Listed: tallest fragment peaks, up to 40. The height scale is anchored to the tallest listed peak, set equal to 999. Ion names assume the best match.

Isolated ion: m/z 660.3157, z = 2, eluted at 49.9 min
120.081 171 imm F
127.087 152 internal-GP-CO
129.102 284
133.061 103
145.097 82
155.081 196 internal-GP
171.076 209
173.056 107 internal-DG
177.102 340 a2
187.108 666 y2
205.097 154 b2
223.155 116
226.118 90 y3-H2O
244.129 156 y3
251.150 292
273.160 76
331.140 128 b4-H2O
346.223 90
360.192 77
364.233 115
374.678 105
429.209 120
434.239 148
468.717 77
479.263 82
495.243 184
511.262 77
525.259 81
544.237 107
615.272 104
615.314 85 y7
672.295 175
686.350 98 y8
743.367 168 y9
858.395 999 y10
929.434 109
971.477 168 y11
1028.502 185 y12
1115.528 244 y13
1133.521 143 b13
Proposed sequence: GFSGLDGAKGDAGPA (confidence 99%)
Modifications: none | Formula: C56H86N16O21 | Intensity explained: 60% | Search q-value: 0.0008 | Taxon: Homo sapiens | Observed mass: 1318.617 Da | Residues whose order the peaks leave open: G1-F2, K9-A12, P14-A15

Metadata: The sample originates from Homo sapiens. Conditions of this sample: extract: HLA-I bound peptides (immunoprecipitation). The peptides under study were measured in the absence of a protease digestion step. Run on Orbitrap Fusion Lumos, fragmented with HCD.